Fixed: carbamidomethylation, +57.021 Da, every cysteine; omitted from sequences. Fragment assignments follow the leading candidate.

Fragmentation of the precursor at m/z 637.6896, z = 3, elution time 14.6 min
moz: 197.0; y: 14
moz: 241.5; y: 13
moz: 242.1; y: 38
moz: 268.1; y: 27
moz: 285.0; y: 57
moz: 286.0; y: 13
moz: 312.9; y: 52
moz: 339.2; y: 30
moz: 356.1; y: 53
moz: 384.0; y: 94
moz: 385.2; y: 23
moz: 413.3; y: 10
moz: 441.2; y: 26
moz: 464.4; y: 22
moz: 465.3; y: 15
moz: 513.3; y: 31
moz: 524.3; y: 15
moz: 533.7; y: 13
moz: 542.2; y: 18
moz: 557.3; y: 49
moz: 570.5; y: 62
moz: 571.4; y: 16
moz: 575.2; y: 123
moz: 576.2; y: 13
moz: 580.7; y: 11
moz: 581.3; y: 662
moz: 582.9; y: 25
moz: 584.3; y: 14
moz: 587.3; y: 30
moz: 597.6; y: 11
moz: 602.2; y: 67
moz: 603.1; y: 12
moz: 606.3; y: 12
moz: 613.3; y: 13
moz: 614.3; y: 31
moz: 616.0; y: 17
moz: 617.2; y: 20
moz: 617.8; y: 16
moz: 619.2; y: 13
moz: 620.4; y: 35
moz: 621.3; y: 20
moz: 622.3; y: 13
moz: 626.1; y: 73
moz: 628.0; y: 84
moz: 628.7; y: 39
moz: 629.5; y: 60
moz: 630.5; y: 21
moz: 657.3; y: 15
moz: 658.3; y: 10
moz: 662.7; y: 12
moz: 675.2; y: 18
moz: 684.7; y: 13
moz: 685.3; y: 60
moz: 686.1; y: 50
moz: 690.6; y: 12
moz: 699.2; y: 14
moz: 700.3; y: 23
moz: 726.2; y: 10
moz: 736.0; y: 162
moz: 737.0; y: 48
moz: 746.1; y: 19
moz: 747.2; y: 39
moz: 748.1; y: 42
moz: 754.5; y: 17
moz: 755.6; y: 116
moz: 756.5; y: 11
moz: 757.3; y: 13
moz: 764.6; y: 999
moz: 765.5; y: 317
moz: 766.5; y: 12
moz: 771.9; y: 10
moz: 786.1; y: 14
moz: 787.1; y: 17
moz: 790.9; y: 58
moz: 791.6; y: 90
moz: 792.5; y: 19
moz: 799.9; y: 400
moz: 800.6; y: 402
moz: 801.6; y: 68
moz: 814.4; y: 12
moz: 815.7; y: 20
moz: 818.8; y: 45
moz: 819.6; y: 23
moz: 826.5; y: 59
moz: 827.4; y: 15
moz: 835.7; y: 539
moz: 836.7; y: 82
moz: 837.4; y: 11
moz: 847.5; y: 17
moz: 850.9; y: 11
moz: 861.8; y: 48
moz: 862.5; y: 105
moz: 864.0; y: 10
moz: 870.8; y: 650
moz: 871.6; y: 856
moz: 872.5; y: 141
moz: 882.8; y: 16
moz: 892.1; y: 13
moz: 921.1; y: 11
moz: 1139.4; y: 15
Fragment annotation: 242.1 = b3, 384.0 = b5, 385.2 = b5 M+1, 441.2 = b6, 464.4 = y8++, 575.2 = y17-H2O+++, 581.3 = y17+++, 587.3 = y5, 628.0 = y11++, 685.3 = y12++, 736.0 = y13++, 755.6 = y14-H2O++, 764.6 = y14++, 799.9 = y15++, 835.7 = y16++, 870.8 = y17++
Top candidate: AVAAAGTDDPDKVIAQLKK (99%)
Mods: none
Matched intensity: 51%
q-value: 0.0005
Neutral mass: 1910.047 Da
Residues whose order the peaks leave open: A1-V2, D9-D11, K12-I14, A15-K19

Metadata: The sample was digested using trypsin. The data come from LTQ Orbitrap. Fragment tolerance: 0.5 m/z.